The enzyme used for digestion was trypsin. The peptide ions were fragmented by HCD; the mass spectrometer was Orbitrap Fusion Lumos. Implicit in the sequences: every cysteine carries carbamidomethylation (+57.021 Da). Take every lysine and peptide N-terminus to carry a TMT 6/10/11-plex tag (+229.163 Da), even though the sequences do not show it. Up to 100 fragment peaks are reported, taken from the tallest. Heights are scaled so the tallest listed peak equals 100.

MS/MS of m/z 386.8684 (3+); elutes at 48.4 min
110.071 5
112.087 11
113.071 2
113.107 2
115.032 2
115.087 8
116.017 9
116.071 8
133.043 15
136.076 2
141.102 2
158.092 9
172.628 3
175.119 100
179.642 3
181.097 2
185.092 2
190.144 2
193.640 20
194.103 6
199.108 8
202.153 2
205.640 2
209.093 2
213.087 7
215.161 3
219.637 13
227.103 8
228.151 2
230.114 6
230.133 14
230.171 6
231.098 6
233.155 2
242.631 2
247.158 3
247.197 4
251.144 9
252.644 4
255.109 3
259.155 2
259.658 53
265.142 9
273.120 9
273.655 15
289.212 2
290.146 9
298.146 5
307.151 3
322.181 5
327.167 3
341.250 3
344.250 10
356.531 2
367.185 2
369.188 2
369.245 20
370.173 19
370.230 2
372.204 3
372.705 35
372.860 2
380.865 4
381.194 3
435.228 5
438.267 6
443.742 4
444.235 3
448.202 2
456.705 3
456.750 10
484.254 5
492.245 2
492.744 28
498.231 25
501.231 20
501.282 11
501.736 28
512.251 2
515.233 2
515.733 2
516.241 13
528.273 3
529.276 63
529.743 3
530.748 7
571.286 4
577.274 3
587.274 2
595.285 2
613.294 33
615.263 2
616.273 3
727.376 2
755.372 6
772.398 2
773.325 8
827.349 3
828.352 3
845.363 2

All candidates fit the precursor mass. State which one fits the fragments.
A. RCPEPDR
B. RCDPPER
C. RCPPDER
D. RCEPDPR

Option A. The number of matched b and y ions is 13 for A, 7 for B, 9 for C and 11 for D.

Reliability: 99%
Fragment matches:
y1	175.119
b2-NH3	529.276
y5	613.294
b6++	492.744
y4-H2O	498.231
b1++	193.640
y3-NH3	370.173
imm C(cam)	133.043
b2++	273.655
y4	516.241
imm R-NH3	112.087
b2-NH3++	265.142
y2	290.146
y1-NH3	158.092
y2-NH3	273.120
internal-PE	227.103
y6	773.325
internal-PE-CO	199.108
internal-PD	213.087
y3++	194.103
whole tag	230.171
b4-NH3	755.372
y5-H2O++	298.146
b5++	435.228
b3++	322.181
parent-H2O+++	380.865
y5++	307.151
parent-NH3+++	381.194
y3-H2O	369.188
y5-H2O	595.285
internal-PD-CO	185.092
b4	772.398
internal-PE-H2O	209.093